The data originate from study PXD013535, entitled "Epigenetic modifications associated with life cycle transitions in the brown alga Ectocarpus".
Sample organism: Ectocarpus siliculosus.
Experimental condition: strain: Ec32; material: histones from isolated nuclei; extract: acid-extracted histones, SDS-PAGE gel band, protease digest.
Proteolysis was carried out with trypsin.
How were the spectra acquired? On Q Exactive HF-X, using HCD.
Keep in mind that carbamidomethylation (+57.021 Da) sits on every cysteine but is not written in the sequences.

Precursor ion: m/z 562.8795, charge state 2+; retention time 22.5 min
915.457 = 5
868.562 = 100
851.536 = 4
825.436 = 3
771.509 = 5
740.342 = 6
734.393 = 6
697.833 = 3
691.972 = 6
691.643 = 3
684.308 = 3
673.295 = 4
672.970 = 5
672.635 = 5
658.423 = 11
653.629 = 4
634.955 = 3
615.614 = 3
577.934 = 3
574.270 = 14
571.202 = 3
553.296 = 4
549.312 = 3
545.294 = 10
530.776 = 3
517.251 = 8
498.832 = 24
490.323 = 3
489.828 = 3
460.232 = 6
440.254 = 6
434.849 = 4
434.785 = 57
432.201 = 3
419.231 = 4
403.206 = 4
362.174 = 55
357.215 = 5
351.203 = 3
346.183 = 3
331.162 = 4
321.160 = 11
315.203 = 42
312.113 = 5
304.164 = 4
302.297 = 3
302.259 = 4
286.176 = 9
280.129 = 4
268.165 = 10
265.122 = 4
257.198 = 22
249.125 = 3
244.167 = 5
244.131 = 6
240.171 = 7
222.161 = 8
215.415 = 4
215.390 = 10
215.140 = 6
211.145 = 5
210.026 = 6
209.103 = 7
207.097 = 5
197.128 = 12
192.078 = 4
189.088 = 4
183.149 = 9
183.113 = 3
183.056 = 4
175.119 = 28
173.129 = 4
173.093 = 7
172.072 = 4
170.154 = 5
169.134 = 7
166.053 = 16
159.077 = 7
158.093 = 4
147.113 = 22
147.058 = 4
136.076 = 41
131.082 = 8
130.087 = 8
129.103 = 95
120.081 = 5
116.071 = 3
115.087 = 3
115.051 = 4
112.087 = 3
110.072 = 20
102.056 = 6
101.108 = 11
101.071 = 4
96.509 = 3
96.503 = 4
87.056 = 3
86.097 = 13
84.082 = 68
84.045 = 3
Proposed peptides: {"KKPLKEILR": "very strong"}
Molecular formula: C52H97N15O12
Monoisotopic mass: 1123.7441 Da
Precursor mass error: +0.3 ppm
Cleavages seen: 5 of 8
Protein match: Uncharacterized protein (Esi_0007_0176, D8LRU0)
Residues: 11-19
Taxon: Ectocarpus siliculosus
Neutral mass: 1123.744 Da
Order taken from the database: K5-L8
Peak annotations: 84.045 (immonium E-H2O), 84.082 (immonium K-NH3), 86.097 (immonium L/I), 101.108 (a1), 102.056 (immonium E), 112.087 (immonium R-NH3), 158.093 (y1-NH3), 175.119 (y1), 240.171 (b2-NH3), 257.198 (b2), 434.785 (y7^2), 489.828 (y8-H2O^2), 490.323 (y8-NH3^2), 498.832 (y8^2), 658.423 (y5), 771.509 (y6), 851.536 (y7-NH3), 868.562 (y7)